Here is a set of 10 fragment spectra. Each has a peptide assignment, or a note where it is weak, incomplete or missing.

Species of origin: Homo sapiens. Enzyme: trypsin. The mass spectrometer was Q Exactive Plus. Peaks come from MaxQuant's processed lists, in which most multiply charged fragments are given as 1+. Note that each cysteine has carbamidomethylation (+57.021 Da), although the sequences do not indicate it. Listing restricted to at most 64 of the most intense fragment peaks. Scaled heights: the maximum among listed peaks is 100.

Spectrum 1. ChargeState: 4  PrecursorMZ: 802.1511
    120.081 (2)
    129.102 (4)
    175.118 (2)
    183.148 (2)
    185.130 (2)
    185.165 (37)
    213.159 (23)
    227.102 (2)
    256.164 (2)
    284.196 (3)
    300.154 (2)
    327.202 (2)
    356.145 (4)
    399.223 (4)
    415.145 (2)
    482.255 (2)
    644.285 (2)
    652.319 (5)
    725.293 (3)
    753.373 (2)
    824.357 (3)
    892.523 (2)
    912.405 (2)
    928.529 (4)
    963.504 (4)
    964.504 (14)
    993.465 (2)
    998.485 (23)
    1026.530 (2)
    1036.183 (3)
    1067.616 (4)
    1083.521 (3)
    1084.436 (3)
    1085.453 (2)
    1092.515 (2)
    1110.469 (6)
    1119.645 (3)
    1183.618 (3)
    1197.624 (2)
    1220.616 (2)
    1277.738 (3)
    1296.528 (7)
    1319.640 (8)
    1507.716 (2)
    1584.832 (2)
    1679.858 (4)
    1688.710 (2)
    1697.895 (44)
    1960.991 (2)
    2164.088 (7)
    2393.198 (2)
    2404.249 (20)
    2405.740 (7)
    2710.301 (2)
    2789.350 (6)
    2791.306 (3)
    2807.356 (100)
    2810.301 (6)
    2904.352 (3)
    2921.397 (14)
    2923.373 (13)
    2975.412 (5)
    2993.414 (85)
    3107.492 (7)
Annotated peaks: y_1 +R = 175.12, y_7 = 892.52, y_9 +NL = 1119.65, y_14 = 1697.90, y_18 = 2164.09, y_23 = 2710.30, y_24 +P = 2807.36, y_26 +AD = 2993.41, y_26(3+) = 998.49, b_2 +VL = 213.16, b_3 +A = 284.20, b_4 +D = 399.22, y_24-H2O = 2789.35, y_25-H2O = 2904.35, y_26-H2O = 2975.41, b_27-NH3(2+) = 1507.72, a_2 = 185.17, int. LA = 185.13, int. LAD = 300.15, int. DPSD = 415.15, int. PSDDTK = 644.29, immonium F = 120.08
Proposed peptide: VLADPSDDTKGFFDPNTHENLTYVQLLR, probability 90%
PTMs: none

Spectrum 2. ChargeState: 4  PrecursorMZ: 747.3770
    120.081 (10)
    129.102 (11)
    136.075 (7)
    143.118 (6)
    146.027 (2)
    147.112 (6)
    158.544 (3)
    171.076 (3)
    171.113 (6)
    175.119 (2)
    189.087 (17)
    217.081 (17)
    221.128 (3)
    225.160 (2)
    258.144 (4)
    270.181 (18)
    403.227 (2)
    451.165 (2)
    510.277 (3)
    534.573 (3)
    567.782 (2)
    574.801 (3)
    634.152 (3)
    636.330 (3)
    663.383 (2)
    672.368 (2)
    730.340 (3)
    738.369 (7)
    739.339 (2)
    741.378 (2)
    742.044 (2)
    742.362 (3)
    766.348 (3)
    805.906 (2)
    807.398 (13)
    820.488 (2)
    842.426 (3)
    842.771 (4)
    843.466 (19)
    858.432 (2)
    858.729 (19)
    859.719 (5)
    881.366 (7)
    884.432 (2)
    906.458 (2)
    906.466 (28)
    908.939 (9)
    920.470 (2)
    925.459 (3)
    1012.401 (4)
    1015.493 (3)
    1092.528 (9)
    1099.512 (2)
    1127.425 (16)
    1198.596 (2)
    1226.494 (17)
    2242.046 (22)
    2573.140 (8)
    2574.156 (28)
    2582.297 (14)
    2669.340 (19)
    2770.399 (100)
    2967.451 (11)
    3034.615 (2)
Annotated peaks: y_1 +K = 147.11, y_14(2+) = 858.43, y_15(2+) +T = 908.94, y_21(3+) = 842.43, y_22 +G = 2582.30, y_23 +S = 2669.34, y_24 +T = 2770.40, b_2 +SE = 217.08, b_12(2+) = 636.33, b_20 = 2242.05, y_1-H2O = 129.10, y_2-NH3 = 258.14, a_2 = 189.09
Proposed peptide: SETSGPQIKELTDEEAERLQLEIDQK, probability 90%
PTMs: none

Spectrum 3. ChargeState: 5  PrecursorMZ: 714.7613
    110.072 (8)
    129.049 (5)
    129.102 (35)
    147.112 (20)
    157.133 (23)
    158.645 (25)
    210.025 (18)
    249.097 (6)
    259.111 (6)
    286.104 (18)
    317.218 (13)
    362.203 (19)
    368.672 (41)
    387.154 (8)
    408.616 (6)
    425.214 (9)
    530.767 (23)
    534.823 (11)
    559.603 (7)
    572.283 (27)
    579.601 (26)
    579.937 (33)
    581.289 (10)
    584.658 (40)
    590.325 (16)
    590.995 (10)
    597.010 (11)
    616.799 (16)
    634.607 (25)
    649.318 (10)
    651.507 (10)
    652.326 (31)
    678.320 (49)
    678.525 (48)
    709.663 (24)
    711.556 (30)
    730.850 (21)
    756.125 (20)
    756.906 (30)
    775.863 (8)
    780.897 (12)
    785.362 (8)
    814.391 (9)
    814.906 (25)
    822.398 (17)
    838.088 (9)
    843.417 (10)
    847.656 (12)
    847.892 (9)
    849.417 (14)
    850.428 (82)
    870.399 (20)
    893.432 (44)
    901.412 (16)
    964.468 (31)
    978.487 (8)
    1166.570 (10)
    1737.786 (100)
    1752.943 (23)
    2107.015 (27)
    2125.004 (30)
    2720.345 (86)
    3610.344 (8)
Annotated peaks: y_1 +K = 147.11, y_3 +GL = 317.22, y_8 = 850.43, y_14(2+) = 756.91, y_16(3+) +QK = 590.33, b_13(2+) = 730.85, b_16(2+) +PED = 901.41, b_24 = 2720.35, y_1-H2O = 129.10, y_6-NH3 = 649.32, a_2 = 157.13, immonium H = 110.07
Proposed peptide: ALEHVDGTHVCQLPEDQKGNIHLKPSFSDGLK, probability 60%; else another sequence or form, probability 40%

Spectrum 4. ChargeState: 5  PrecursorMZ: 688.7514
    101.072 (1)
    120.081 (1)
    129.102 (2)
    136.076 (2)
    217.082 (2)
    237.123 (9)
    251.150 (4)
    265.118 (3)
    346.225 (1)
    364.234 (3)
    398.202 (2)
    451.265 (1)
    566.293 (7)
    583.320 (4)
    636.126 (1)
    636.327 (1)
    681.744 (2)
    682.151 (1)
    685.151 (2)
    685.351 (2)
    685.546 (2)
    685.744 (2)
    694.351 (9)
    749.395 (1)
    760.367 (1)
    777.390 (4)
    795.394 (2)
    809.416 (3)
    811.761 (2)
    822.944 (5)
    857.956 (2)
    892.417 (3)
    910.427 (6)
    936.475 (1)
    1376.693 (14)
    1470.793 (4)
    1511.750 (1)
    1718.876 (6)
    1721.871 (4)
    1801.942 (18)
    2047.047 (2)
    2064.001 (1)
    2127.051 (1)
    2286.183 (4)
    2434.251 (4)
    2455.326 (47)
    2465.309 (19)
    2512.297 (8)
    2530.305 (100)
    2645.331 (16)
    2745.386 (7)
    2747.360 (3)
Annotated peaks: y_12 = 1470.79, y_13(2+) +M[Oxidation] = 809.42, y_14 +T = 1718.88, y_19 = 2286.18, y_20(3+) +F = 811.76, y_21 +P = 2530.31, y_22 +D = 2645.33, b_2 +HL = 251.15, b_3 +L = 364.23, b_4 +S = 451.27, b_5 +D = 566.29, b_6 +Q = 694.35, b_7 +T = 795.39, b_7(2+) = 398.20, b_8 +D = 910.43, b_15 = 1721.87, y_1-H2O = 129.10, y_21-H2O = 2512.30, b_3-H2O = 346.23, b_7-H2O = 777.39, b_8-H2O = 892.42, p-H2O(5+) = 685.15, p-NH3(5+) = 685.35, int. TD = 217.08, immonium Q = 101.07, immonium F = 120.08, p-NH3(5+) iso1 = 685.55, p-NH3(5+) iso2 = 685.74
Proposed peptide: HLLSDQTDPFNRSPLTM[Oxidation]DQIRPNTELKEK, probability 90%
PTMs: oxidation on M17

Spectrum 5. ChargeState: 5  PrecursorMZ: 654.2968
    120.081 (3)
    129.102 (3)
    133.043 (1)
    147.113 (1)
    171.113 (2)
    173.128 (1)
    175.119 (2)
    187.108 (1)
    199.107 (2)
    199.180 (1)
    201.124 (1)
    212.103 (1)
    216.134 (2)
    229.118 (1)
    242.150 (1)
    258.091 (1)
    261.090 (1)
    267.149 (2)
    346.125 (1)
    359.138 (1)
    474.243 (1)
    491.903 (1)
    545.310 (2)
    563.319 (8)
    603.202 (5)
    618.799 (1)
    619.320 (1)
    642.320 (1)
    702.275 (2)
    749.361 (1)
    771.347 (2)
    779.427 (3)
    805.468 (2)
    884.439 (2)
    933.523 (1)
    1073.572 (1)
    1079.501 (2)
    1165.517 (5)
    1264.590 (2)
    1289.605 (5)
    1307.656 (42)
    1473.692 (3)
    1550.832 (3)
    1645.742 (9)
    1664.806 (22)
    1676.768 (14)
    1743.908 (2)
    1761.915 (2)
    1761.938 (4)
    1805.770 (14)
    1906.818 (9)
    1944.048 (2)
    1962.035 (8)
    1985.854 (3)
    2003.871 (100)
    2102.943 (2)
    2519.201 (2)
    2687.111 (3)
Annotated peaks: y_1 +R = 175.12, y_5 = 642.32, y_7 +LE = 884.44, y_12 = 1473.69, y_12(3+) = 491.90, y_14 +GD = 1645.74, y_15 +C = 1805.77, y_16 +T = 1906.82, y_17 +P = 2003.87, y_18 +V = 2102.94, b_2 +SK = 216.13, b_5 +FSL = 563.32, b_10 = 1165.52, b_11 +V = 1264.59, y_17-H2O = 1985.85, y_23-H2O = 2687.11, b_2-NH3 = 199.11, b_5-H2O = 545.31, int. GI = 171.11, int. SL-CO = 173.13, int. SL = 201.12, int. PC = 258.09, int. TED = 346.13, int. PCT = 359.14, int. PCTEDV = 702.28, immonium F = 120.08, immonium C(cam) = 133.04
Proposed peptide: SKFSLPCTEDVPTCGDSCDKVLECGIHR, probability 90%
PTMs: only the fixed ones

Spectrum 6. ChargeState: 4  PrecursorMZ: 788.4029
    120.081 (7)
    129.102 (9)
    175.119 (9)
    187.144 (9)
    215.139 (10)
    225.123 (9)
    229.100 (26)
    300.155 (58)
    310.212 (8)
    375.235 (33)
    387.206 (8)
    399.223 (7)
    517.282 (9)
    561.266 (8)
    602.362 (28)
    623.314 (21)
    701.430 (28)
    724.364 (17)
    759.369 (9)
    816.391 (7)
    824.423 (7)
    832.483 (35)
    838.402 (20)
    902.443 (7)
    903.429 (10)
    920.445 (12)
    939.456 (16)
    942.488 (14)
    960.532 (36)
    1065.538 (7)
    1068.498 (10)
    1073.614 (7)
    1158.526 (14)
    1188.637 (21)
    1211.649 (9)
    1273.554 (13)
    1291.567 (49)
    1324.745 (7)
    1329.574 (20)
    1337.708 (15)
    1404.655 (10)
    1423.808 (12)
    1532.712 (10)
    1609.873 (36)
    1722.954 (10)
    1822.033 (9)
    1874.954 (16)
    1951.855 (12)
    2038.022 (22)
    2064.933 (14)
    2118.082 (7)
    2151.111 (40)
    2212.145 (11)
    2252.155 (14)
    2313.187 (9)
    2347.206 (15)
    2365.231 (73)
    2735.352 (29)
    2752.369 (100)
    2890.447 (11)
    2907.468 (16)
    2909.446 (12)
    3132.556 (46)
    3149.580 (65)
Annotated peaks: y_1 +R = 175.12, y_5 = 623.31, y_6 +T = 724.36, y_7 +N = 838.40, y_8 +T = 939.46, y_9 +E = 1068.50, y_11 +TC = 1329.57, y_18 = 2064.93, y_24 = 2752.37, b_3 +[Acetyl]-SIG = 300.16, b_4 +V = 399.22, b_15 = 1609.87, b_16 +I = 1722.95, b_17 +V = 1822.03, b_20 +TCE = 2212.15, b_21 +T = 2313.19, y_24-NH3 = 2735.35, y_26-H2O = 2890.45, b_2-H2O = 225.12, a_2 = 215.14, int. VPI = 310.21
Proposed peptide: [Acetyl]-SIGVPIKVLHEAEGHIVTCETNTGEVYR, probability 90%
PTMs: acetylation on the N-terminus

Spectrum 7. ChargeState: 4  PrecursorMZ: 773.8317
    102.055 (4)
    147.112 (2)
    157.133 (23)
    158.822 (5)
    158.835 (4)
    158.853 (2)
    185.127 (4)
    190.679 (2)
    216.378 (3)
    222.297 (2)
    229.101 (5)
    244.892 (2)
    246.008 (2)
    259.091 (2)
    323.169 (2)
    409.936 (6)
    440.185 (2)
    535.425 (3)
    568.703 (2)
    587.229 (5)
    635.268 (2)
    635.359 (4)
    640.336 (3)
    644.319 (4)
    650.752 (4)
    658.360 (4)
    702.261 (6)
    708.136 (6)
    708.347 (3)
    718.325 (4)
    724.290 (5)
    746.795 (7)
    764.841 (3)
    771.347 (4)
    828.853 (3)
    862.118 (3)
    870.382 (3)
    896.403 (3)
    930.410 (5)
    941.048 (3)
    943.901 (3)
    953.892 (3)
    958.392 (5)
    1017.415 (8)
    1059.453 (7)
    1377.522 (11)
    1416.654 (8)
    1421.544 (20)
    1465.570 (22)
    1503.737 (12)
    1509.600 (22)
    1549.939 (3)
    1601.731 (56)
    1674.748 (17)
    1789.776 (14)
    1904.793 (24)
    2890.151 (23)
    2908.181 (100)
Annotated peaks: y_11(2+) = 644.32, y_12 +E = 1416.65, y_14 +EE = 1674.75, y_15 +D = 1789.78, y_16 +D = 1904.79, y_17(2+) +E = 1017.42, y_23(3+) = 941.05, y_24 +S = 2908.18, b_2 +AL = 185.13, b_8 = 930.41, b_9 +E = 1059.45, y_13-NH3(2+) = 764.84, y_16-H2O(2+) = 943.90, y_24-H2O = 2890.15, a_2 = 157.13, int. EE = 259.09, immonium E = 102.06
Proposed peptide: ALSDREEEEEDDEEEEEEVEAAAQRR, probability 90%
PTMs: none

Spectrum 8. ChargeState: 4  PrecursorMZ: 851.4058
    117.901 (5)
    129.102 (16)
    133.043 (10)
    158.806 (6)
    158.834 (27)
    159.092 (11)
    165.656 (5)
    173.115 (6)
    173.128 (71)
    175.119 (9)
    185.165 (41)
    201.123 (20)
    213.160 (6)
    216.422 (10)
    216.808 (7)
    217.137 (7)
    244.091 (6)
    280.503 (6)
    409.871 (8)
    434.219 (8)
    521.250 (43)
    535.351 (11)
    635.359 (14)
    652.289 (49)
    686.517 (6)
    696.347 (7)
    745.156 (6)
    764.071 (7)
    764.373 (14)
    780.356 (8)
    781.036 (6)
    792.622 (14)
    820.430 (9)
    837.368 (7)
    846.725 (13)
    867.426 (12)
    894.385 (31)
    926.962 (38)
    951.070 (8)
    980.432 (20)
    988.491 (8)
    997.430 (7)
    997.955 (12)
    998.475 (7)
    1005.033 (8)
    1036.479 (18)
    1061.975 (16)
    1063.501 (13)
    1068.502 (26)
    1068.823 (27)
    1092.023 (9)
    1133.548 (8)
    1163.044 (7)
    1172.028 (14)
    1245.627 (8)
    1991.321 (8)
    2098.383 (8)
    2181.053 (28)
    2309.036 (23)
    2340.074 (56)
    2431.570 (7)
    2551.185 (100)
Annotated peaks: y_1 +R = 175.12, y_3 +VC = 434.22, y_4 +S = 521.25, y_5 +M = 652.29, y_6 +Q = 780.36, y_7 +N = 894.39, y_18(2+) = 1036.48, b_2 +SL = 201.12, b_7-H2O = 696.35, a_2 = 173.13, immonium C(cam) = 133.04
Proposed peptide: SLPSVETLGCTSVICSDKTGTLTTNQMSVCR, probability 90%
PTMs: only the fixed ones

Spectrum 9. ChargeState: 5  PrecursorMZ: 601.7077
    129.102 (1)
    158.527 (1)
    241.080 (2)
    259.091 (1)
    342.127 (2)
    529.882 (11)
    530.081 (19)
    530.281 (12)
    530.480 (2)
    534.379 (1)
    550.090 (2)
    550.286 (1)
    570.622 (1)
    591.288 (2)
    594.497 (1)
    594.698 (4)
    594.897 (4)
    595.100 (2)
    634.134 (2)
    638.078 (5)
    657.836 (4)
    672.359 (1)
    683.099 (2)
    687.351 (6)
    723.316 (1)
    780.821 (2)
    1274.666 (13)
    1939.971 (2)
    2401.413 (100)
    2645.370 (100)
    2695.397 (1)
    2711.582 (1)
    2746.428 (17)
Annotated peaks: y_11(2+) = 672.36, y_16 = 1939.97, y_22(2+) = 1274.67, y_23 +P = 2645.37, y_23(5+) = 529.88, y_24 +T = 2746.43, y_24(5+) = 550.09, b_2 +EE = 259.09, b_2-H2O = 241.08, b_3-H2O = 342.13, y_23(5+) iso1 = 530.08, y_23(5+) iso2 = 530.28, y_23(5+) iso3 = 530.48, y_24(5+) iso1 = 550.29
Proposed peptide: EETPGQRPAVTETHQLAELNEKKNER, probability 60%; else another sequence or form, probability 40%

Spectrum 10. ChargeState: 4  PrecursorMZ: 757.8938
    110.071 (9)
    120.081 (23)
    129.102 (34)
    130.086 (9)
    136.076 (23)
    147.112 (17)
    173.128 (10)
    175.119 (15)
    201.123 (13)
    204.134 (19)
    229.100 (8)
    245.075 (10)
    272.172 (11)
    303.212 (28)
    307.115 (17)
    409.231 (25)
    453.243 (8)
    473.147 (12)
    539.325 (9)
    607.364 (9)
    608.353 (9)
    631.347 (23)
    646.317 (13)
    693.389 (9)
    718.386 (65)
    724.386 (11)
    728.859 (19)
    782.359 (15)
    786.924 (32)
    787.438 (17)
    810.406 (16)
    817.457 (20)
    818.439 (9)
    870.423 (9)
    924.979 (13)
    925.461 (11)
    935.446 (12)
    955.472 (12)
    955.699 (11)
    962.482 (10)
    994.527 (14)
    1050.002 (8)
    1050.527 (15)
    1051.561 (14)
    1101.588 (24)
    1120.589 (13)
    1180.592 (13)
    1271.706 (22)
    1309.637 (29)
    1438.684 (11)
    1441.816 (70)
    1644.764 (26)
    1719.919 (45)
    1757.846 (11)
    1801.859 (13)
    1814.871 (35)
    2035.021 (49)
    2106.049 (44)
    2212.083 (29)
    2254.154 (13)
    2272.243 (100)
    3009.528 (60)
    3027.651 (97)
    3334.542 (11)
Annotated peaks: y_1 +R = 175.12, y_2 +K = 303.21, y_6 = 631.35, y_7 +S = 718.39, y_8 +V = 817.46, y_8(2+) = 409.23, y_11 +GNL = 1101.59, y_13 +GL = 1271.71, y_15 +GL = 1441.82, y_16(2+) +M = 786.92, y_17 +F = 1719.92, y_18(2+) +E = 924.98, y_20 +GE = 2035.02, y_21 +A = 2106.05, b_8 = 810.41, b_10 +LA = 994.53, b_11 +G = 1051.56, b_12 +E = 1180.59, b_13 +E = 1309.64, b_14(2+) +F = 728.86, b_16 +MG = 1644.76, b_17 +L = 1757.85, b_18 +G = 1814.87, b_21(2+) +LGN = 1050.00, b_22 +L = 2212.08, b_9-H2O(2+) = 453.24, b_13-H2O(2+) = 646.32, b_14-H2O = 1438.68, b_17-H2O(2+) = 870.42, b_19-H2O(2+) = 955.47, int. SL-CO = 173.13, int. SL = 201.12, immonium H = 110.07, immonium F = 120.08
Proposed peptide: EGSLKGHTLAGEEFMGLGLGNLVSGGVDKR, probability 99%
PTMs: none